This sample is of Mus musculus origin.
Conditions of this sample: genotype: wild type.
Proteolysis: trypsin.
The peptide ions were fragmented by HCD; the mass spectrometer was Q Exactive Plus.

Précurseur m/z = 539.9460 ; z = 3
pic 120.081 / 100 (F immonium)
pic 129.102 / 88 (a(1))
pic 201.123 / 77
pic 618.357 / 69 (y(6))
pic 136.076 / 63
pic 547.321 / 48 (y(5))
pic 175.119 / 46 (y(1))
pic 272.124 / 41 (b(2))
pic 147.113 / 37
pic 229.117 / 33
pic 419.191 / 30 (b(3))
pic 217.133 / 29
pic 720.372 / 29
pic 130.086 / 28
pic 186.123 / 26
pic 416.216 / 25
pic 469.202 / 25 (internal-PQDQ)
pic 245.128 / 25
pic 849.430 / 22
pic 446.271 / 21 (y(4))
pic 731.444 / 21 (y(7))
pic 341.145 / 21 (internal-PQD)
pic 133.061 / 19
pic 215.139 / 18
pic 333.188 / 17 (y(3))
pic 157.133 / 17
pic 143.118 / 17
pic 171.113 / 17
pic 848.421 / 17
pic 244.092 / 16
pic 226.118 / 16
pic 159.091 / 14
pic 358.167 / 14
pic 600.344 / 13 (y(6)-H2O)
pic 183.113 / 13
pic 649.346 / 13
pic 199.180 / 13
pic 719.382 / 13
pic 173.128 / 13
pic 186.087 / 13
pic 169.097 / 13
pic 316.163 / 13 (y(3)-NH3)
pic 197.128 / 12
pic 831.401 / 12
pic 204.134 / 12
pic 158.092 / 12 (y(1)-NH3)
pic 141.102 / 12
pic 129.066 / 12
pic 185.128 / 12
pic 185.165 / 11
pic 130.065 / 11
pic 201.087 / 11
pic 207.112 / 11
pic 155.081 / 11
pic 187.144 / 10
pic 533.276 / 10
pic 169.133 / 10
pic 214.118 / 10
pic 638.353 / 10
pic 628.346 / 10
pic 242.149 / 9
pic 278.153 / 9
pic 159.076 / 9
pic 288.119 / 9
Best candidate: (+57.02)-VDFPQDQLATLTGR (medium)